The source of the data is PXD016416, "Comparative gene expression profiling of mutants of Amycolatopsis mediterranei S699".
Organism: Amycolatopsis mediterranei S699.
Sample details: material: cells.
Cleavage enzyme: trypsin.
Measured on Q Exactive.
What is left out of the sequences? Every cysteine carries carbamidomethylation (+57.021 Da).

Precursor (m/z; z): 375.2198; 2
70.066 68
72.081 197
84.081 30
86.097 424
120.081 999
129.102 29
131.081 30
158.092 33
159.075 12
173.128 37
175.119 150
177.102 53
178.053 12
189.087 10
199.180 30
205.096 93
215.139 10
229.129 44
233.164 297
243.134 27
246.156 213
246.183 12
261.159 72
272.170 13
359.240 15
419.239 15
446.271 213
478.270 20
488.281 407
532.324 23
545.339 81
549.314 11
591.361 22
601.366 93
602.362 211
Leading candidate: FGVSLAR, 99%
Chemical formula: C34H56N10O9
Monoisotopic mass: 748.4232 Da
Mass error: +2.5 ppm
Cleavages seen: 6 of 6
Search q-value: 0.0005
Protein match: Histidine N-alpha-methyltransferase (egtD, A0A9R0UA68)
Residues: 315-321
Species: Amycolatopsis mediterranei
Neutral mass: 748.425 Da
Residues the ladder does not order: none
Peak annotations: 175.119 [y1], 246.156 [y2], 359.240 [y3], 446.271 [y4], 545.339 [y5], 602.362 [y6], 205.096 [b2], 158.092 [y1-NH3], 229.129 [y2-NH3], 177.102 [a2], 72.081 [Imm-V], 86.097 [Imm-L/I], 120.081 [Imm-F]